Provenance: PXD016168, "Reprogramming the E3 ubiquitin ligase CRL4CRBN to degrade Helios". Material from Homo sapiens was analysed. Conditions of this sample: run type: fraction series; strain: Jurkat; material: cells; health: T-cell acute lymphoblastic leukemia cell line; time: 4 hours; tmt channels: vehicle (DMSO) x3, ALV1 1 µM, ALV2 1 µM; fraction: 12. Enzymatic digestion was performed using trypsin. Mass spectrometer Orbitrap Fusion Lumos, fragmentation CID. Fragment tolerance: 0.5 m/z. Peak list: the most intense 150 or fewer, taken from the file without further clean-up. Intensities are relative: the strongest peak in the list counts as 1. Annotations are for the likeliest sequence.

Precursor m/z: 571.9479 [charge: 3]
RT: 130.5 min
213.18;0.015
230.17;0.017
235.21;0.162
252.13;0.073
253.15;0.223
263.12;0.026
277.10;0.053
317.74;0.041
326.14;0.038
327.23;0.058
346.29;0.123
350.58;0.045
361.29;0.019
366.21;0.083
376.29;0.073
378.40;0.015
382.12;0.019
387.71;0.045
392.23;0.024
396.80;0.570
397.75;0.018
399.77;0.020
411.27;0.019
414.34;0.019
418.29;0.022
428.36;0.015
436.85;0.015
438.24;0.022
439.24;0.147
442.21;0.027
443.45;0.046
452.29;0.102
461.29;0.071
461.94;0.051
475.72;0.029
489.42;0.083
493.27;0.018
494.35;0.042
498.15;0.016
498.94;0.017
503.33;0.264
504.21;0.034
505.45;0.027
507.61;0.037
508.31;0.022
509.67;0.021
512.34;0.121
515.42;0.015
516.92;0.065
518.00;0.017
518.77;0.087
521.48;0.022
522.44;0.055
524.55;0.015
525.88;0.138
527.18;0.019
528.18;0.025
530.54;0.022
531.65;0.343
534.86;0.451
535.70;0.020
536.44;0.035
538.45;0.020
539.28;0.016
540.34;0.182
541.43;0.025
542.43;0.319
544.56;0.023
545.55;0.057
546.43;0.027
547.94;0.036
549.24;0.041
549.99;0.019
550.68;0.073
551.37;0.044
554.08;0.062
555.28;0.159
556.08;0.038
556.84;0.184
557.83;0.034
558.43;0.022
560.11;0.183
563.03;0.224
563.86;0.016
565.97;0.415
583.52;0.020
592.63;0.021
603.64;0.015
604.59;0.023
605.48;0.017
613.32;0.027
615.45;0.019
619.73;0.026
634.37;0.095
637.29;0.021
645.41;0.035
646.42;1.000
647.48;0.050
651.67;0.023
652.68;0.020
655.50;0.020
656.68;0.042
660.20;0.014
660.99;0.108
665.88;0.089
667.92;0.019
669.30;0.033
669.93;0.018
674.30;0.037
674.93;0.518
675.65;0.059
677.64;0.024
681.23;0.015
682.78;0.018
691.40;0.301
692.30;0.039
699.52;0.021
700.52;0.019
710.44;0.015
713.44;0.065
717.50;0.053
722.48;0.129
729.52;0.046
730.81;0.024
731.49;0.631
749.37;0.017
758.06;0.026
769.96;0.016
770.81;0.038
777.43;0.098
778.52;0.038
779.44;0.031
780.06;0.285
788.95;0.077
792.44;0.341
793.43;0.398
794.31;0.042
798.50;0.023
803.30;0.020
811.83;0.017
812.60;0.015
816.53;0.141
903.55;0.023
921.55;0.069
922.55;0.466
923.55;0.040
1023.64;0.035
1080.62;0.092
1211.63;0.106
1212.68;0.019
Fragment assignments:
235.21	y2-H2O
253.15	y2
346.29	y6 2+
366.21	y3
396.80	y7 2+
418.29	b2
452.29	y8-H2O 2+ or y12 3+
461.29	y8 2+
503.33	y4 or a3
512.34	b7 2+
525.88	y9-H2O 2+
534.86	y9 2+
565.97	p-H2O 3+
634.37	y5
646.42	b4
647.48	b4 iso1
665.88	b10-H2O 2+
674.93	b10 2+
691.40	y6
692.30	y6 iso1
722.48	b11-H2O 2+
731.49	b11 2+
780.06	b12 2+
792.44	y7
793.43	b5
794.31	b5 iso1
921.55	y8
922.55	b6
923.55	b6 iso1
1023.64	b7
1080.62	b8
1211.63	b9
1212.68	b9 iso1
Interpretation: [+229.1629]-MGIDFETGMHIPH
Confidence: 99%
Chemical formula: C73[13C]4H117N18[15N]O21S2; Theoretical neutral mass: 1712.8217 Da; Precursor mass error: +0.1 ppm; Explained intensity: 58%; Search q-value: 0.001; Protein: Peregrin (BRPF1, P55201); Position in protein: 739-751; Precursor neutral mass: 1712.822 Da; Termini: one end was not made by the enzyme; Order not shown by the fragments: M1-G2, I3-D4